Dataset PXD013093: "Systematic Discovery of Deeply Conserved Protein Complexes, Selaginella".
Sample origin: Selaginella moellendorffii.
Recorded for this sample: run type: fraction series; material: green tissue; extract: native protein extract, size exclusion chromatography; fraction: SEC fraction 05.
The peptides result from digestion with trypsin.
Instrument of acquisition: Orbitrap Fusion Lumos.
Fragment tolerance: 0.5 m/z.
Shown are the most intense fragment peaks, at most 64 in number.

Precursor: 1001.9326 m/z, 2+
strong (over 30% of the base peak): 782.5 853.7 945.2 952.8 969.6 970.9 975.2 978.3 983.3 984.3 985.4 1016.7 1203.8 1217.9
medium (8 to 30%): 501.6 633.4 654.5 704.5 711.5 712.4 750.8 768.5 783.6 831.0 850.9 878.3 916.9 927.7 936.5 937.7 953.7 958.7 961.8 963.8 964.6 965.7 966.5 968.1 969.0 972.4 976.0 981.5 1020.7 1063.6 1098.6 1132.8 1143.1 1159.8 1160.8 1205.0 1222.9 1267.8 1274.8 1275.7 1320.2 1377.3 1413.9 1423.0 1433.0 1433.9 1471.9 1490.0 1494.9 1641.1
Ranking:
- GGGGGGGGGGGGTGGSYAAGYQSTR (0.99)
Elemental formula: C79H119N29O33
Calculated mass: 2001.8525 Da
Mass error: -0.9 ppm
Matched intensity: 42%
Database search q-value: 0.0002
Stretches of unproven order: G11-T13, G15-S16, Y21-Q22, S23-R25
Explained peaks: 654.5 -> y5, 711.5 -> y6, 712.4 -> y6 isotope, 768.5 -> b13-18, 782.5 -> y7, 783.6 -> y7 isotope, 831.0 -> y19(2+), 853.7 -> y8, 916.9 -> y22(2+), 945.2 -> y23(2+), 969.6 -> b16-18, 1016.7 -> y9, 1132.8 -> b17-18, 1160.8 -> y11, 1203.8 -> b18-18, 1217.9 -> y12, 1274.8 -> b19-18, 1433.0 -> y15, 1433.9 -> y15 isotope, 1471.9 -> y16-18, 1490.0 -> y16, 1494.9 -> b21-18, 1641.1 -> b22